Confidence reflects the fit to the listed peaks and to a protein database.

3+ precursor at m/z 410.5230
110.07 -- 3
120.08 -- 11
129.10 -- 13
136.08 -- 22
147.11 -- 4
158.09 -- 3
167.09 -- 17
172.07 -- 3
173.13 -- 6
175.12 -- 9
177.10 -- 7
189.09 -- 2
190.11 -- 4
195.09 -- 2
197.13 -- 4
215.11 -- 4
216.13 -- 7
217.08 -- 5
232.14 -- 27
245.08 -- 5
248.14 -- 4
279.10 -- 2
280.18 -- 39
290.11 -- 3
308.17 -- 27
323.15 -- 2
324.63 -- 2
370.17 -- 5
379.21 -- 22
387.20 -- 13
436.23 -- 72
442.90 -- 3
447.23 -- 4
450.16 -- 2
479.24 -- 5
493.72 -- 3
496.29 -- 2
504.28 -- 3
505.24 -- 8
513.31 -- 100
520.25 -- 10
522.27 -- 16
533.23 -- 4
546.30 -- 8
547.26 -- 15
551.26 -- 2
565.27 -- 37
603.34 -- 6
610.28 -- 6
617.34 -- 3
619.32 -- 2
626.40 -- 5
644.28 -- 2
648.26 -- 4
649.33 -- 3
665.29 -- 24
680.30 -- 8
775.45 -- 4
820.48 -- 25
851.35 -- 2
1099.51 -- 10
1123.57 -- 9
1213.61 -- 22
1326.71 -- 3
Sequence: SKGNYDEGFGR (98%)
Molecular formula: C52H76N16O19; Precursor mass error: -0.1 ppm; Bonds covered: 8 of 10; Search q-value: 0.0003; Source protein: LIM domain-containing protein 2 (Limd2, Q8BGB5); Species: Mus musculus; Neutral mass: 1228.547 Da; Order not fixed by the main ion series: S1-K2, G3-N4
Matched peaks:
| m/z | ion |
|---|---|
| 120.08 | imm. F |
| 136.08 | imm. Y |
| 158.09 | y1-NH3 |
| 172.07 | internal GN |
| 175.12 | y1 |
| 190.11 | y3²⁺ |
| 215.11 | y2-NH3 |
| 216.13 | b2 |
| 217.08 | internal DE-CO |
| 232.14 | y2 |
| 245.08 | internal DE |
| 279.10 | internal YD |
| 324.63 | b6-NH3²⁺ |
| 370.17 | b4-NH3 |
| 379.21 | y3 |
| 387.20 | b4 |
| 436.23 | y4 |
| 450.16 | internal GNYD |
| 533.23 | b5-NH3 |
| 547.26 | y5-H2O |
| 565.27 | y5 |
| 648.26 | b6-NH3 |
| 665.29 | b6 |
| 680.30 | y6 |
| 851.35 | b8 |

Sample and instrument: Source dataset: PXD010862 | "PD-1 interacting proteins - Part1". Species of origin: Mus musculus. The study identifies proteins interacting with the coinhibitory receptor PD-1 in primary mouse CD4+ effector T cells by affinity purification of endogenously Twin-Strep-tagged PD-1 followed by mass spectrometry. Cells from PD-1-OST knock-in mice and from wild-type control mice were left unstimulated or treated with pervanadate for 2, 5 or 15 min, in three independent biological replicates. Enzymatic digestion was performed using trypsin. Measurements were performed with Orbitrap Fusion Lumos as the instrument. Fragment m/z values are singly charged equivalents where a charge could be assigned, and as recorded otherwise.